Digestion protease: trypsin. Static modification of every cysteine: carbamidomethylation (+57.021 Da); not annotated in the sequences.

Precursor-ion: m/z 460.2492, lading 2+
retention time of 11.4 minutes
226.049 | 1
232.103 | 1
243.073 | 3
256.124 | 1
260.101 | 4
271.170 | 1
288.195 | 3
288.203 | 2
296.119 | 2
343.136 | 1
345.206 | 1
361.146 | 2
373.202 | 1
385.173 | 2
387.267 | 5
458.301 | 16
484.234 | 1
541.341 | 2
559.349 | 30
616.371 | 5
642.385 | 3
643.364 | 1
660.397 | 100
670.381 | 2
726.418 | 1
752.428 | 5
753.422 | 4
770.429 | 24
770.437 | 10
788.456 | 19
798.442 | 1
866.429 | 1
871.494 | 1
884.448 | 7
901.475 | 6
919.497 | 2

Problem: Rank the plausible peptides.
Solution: MQTTAVIR (0.99)

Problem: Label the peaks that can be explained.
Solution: 288.20 y2+, 387.27 y3+, 458.30 y4+, 559.35 y5+, 660.40 y6+, 788.46 y7+, 260.10 b2+, 361.15 b3+, 271.17 y2-NH3+, 541.34 y5-H2O+, 642.39 y6-H2O+, 643.36 y6-NH3+, 770.44 y7-H2O+, 243.07 b2-NH3+, 343.14 b3-H2O+, 919.50 parent+, 373.20 int(TTAV)